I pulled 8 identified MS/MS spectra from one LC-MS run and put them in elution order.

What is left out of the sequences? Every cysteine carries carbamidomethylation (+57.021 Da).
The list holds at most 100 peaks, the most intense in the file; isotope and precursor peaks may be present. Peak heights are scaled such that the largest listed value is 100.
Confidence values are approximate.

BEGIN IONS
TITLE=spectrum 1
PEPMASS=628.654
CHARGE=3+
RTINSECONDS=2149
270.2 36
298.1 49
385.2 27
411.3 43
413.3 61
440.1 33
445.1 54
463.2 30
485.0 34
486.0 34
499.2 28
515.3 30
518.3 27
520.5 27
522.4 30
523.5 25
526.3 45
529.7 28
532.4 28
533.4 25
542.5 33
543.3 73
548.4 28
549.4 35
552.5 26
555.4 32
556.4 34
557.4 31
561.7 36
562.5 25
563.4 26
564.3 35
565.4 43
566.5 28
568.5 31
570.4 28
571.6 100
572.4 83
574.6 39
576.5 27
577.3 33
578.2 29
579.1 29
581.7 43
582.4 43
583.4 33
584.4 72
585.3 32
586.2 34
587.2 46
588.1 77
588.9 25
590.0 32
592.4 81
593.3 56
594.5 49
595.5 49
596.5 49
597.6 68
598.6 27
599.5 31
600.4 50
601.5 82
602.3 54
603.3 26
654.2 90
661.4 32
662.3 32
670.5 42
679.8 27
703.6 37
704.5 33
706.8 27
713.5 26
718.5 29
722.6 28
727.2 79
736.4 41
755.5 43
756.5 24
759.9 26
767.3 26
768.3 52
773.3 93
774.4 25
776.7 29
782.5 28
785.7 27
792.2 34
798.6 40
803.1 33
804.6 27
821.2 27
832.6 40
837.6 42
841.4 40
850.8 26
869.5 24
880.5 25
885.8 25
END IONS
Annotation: 572.4: y6, 773.3: y9, 587.2: y15 2+, 679.8: y17 2+, 736.4: y18 2+, 850.8: y20 2+, 885.8: y21 2+, 413.3: b4, 526.3: b5, 768.3: b8, 556.4: b13 2+, 869.5: b21 2+, 774.4: y9 iso1
Assignment: IAEVLQGGGGTGAGSGPAAGEK [0.90]

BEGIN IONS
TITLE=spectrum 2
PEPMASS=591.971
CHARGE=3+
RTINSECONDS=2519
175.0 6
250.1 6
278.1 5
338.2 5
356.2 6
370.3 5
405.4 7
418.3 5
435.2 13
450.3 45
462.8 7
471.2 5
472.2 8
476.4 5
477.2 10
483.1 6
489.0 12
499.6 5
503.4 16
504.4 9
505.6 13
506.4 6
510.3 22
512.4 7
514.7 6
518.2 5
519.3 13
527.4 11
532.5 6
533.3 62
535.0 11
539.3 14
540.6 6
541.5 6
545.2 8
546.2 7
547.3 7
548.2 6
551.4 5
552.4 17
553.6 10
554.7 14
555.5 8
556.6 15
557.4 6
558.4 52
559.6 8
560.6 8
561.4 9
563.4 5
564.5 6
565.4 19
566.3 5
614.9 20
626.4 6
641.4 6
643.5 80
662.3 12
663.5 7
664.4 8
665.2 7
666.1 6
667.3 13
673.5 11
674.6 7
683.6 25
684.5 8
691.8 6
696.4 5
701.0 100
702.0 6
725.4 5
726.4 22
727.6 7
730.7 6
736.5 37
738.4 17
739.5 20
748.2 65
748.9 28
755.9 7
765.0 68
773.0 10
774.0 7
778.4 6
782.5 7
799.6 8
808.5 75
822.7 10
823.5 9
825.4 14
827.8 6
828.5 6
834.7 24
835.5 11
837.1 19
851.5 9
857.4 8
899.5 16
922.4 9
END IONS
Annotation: 175.0: y1, 503.4: y4, 673.5: y6, 899.5: y8, 450.3: y8 2+, 558.4: y10 2+, 614.9: y11 2+, 643.5: y12 2+, 701.0: y13 2+, 765.0: y15 2+, 808.5: y16 2+, 837.1: y17 2+, 356.2: b5-H2O, 471.2: b6-H2O, 736.5: y14 2+ or b16 2+
Assignment: TGSGADGLSEPEGISLKR [0.99]

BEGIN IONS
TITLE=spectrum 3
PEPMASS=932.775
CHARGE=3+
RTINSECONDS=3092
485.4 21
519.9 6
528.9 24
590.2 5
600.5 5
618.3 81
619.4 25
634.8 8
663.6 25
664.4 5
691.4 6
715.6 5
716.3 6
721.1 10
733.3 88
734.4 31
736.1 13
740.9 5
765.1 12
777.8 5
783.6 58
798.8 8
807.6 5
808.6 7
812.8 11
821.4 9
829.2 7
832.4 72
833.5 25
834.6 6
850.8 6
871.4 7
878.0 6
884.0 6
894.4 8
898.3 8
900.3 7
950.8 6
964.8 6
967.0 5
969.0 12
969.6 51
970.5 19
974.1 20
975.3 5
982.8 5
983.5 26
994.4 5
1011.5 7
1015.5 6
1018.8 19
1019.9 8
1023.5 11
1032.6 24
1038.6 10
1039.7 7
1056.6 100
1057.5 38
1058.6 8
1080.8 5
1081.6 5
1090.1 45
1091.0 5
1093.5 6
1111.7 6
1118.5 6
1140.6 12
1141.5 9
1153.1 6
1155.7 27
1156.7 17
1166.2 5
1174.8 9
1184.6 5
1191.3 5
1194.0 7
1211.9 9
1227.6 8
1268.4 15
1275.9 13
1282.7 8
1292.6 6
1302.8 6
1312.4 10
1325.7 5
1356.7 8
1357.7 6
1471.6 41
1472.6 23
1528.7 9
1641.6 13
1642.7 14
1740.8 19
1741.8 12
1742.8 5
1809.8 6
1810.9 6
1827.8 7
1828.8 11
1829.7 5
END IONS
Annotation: 618.3: y6, 733.3: y7, 832.4: y8, 969.6: y9, 485.4: y9 2+, 1056.6: y10, 528.9: y10 2+, 1155.7: y11, 634.8: y12 2+, 1325.7: y13, 663.6: y13 2+, 721.1: y14 2+, 1174.8: y21 2+, 783.6: y21 3+, 1275.9: y23 2+, 1011.5: b8, 1140.6: b9, 1227.6: b10, 1471.6: b12, 1528.7: b13, 765.1: b13 2+, 1641.6: b14, 821.4: b14 2+, 1740.8: b15, 1827.8: b16, 1090.1: b19 2+, 1118.5: b20 2+, 1211.9: b22 2+, 1268.4: b23 2+, 1038.6: y10-H2O, 994.4: b8-NH3, 1809.8: b16-H2O, 974.1: b17-H2O 2+, 619.4: y6 iso1, 833.5: y8 iso1, 970.5: y9 iso1, 1039.7: y10-H2O iso1, 1057.5: y10 iso1, 1141.5: b9 iso1, 1156.7: y11 iso1, 1472.6: b12 iso1, 1642.7: b14 iso1, 1741.8: b15 iso1, 1810.9: b16-H2O iso1
Assignment: FVSDERYNESEDGLVSHVDGSVISR [0.99]
Protein match: Nectin-3 (Nectin3, Q9JLB9)

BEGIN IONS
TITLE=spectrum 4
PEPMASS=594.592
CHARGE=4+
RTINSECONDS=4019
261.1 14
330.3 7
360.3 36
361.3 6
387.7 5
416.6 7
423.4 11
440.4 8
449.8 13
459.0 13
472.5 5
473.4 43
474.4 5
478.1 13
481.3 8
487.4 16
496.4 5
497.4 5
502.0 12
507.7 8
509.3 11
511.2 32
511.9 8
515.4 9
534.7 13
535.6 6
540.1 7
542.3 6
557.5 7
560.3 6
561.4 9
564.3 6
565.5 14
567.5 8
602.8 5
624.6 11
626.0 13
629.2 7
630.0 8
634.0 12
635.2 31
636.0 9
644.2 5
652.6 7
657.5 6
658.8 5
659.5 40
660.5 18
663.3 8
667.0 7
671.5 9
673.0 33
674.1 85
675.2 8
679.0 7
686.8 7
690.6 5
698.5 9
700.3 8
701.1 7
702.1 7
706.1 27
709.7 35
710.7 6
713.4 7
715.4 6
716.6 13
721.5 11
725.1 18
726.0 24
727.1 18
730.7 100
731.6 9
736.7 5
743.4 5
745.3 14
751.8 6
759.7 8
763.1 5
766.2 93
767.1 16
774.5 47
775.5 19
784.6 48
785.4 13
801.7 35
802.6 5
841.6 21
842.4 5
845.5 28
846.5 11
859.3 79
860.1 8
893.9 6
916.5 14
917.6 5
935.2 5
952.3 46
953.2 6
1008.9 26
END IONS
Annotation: 261.1: y3, 360.3: y4, 473.4: y5, 659.5: y6, 774.5: y7, 845.5: y8, 423.4: y8 2+, 916.5: y9, 459.0: y9 2+, 515.4: y10 2+, 759.7: y22 3+, 624.6: b12 2+, 674.1: b13 2+, 730.7: b14 2+, 766.2: b15 2+, 511.2: b15 3+, 801.7: b16 2+, 859.3: b17 2+, 952.3: b18 2+, 635.2: b18 3+, 1008.9: b19 2+, 673.0: b19 3+, 721.5: b7-H2O or b14-H2O 2+, 361.3: y4 iso1, 474.4: y5 iso1, 660.5: y6 iso1, 846.5: y8 iso1, 917.6: y9 iso1
Assignment: VPLTSLKSHQGVVIAADWLVGGK [0.99]

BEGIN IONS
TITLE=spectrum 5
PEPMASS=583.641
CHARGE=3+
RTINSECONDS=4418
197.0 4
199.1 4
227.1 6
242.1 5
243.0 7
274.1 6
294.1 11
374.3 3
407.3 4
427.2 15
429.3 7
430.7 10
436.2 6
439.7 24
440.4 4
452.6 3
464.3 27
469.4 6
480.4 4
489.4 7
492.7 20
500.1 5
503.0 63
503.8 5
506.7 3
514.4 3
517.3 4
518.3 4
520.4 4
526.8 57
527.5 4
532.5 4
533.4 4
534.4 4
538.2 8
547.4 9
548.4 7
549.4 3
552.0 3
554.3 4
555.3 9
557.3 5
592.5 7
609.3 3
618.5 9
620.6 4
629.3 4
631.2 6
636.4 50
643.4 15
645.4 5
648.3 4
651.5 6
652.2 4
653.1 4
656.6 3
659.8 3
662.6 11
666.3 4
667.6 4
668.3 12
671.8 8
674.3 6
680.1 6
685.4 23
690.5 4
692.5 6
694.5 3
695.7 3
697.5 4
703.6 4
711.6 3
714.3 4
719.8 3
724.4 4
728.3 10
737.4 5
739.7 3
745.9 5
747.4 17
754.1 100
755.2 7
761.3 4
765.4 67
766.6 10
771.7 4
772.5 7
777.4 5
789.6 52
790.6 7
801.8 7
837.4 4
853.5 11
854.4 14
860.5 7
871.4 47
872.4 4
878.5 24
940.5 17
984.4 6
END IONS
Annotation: 294.1: y2, 407.3: y3, 464.3: y4, 636.4: y6, 765.4: y7, 878.5: y8, 439.7: y8 2+, 685.4: b6, 871.4: b8, 984.4: b9, 492.7: b9 2+, 643.4: b12 2+, 728.3: b14 2+, 547.4: y5-H2O, 747.4: y7-H2O, 430.7: y8-H2O 2+, 668.3: b6-NH3, 853.5: b8-H2O, 854.4: b8-NH3, 427.2: b8-H2O 2+, 872.4: b8 iso1
Assignment: LNDNDISVLEATGIFK [0.99]

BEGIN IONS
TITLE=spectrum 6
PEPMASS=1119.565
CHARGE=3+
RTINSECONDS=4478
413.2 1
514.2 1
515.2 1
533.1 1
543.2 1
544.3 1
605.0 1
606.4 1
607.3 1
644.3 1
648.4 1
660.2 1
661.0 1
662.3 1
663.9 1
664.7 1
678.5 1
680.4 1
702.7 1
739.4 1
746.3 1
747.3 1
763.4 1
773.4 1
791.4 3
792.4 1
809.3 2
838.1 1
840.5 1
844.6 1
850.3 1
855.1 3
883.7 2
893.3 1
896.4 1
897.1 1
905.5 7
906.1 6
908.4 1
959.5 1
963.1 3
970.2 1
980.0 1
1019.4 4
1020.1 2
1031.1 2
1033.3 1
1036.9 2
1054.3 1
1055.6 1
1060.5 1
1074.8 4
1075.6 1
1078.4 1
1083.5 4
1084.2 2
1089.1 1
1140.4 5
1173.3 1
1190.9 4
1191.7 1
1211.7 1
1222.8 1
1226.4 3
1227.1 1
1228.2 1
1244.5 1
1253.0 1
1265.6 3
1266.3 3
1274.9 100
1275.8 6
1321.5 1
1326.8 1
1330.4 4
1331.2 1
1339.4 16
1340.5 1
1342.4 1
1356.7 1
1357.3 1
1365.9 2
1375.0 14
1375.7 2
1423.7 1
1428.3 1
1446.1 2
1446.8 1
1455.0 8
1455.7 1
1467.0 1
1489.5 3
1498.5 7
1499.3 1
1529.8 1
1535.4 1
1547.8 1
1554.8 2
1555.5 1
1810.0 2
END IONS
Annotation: 855.1: y14 2+, 905.5: y15 2+, 963.1: y16 2+, 1019.4: y17 2+, 1083.5: y18 2+, 1140.4: y19 2+, 1190.9: y20 2+, 1226.4: y21 2+, 1274.9: y22 2+, 1339.4: y23 2+, 1375.0: y24 2+, 1455.0: y25 2+, 1498.5: y26 2+, 1265.6: y22-H2O 2+, 1330.4: y23-H2O 2+, 791.4: b7-H2O, 792.4: b7-H2O iso1
Assignment: FTLSCAEPATLQLDTPVADDRWHMVLLTR [0.99]

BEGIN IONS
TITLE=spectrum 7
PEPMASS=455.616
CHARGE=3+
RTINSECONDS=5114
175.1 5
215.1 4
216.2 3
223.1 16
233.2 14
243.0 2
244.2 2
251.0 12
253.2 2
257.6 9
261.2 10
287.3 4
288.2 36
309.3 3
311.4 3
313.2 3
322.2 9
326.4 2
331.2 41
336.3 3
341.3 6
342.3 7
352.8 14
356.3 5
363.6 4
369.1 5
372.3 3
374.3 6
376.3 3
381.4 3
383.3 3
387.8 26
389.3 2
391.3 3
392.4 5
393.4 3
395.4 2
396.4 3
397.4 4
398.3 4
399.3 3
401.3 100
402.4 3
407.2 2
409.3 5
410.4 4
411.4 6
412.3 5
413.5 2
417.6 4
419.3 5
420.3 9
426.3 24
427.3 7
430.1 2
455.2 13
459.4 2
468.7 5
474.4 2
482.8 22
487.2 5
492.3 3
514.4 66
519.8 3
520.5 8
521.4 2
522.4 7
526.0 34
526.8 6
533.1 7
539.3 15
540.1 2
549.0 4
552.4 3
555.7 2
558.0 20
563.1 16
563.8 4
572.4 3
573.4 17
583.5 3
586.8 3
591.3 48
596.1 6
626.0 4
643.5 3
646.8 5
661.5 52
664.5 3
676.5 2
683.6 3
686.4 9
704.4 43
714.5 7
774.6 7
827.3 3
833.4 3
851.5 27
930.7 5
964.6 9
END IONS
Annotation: 175.1: y1, 288.2: y2, 401.3: y3, 514.4: y4, 661.5: y5, 331.2: y5 2+, 774.6: y6, 387.8: y6 2+, 930.7: y8, 522.4: y9 2+, 558.0: y10 2+, 251.0: b2, 322.2: b3, 492.3: b5, 591.3: b6, 704.4: b7, 352.8: b7 2+, 851.5: b8, 426.3: b8 2+, 964.6: b9, 482.8: b9 2+, 539.3: b10 2+, 573.4: b6-H2O, 686.4: b7-H2O, 223.1: a2, 402.4: y3 iso1
Assignment: SYALGVLFLLLR [0.99]

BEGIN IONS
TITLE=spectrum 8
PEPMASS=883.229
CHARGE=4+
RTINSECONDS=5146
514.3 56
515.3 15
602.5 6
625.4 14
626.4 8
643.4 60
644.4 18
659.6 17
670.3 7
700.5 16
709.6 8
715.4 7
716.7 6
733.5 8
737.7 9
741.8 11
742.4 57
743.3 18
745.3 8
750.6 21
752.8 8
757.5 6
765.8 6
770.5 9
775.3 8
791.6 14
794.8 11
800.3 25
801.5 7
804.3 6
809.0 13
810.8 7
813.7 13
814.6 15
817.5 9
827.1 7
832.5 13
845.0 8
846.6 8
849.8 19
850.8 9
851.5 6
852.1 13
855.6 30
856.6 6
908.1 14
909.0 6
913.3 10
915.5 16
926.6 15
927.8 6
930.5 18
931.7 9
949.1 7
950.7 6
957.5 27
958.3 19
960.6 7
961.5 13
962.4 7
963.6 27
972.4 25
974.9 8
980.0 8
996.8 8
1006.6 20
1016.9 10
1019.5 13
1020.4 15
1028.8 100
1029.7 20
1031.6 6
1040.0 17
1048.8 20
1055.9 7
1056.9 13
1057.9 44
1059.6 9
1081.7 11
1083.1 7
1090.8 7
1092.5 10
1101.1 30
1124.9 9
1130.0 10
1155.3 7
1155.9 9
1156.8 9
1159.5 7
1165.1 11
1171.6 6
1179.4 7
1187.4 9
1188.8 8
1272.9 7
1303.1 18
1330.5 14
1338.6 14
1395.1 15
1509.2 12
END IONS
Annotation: 514.3: y5, 643.4: y6, 742.4: y7, 855.6: y8, 926.6: y9, 851.5: y17 2+, 908.1: y18 2+, 957.5: y19 2+, 1057.9: y21 2+, 1124.9: y33 3+, 659.6: b13 2+, 809.0: b16 2+, 972.4: b19 2+, 1028.8: b20 2+, 1303.1: b26 2+, 1338.6: b27 2+, 1395.1: b28 2+, 1509.2: b30 2+, 625.4: y6-H2O, 817.5: b8-NH3, 930.5: b9-NH3, 515.3: y5 iso1, 644.4: y6 iso1, 743.3: y7 iso1, 856.6: y8 iso1
Assignment: SADYVNLALKNGAVSLVINLGSGAFEALVEPVNGK [0.99]

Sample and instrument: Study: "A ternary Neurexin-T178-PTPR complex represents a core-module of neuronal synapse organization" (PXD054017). The study covers Mus musculus and Rattus norvegicus. Conditions of this sample: material: brain membrane fraction; treatment: affinity purification with anti-NRX1-3; method: Orbitrap Elite, CID top10. The protease used was trypsin. Fragmented by CID. Low-resolution MS/MS; allow 0.5 m/z on fragment masses.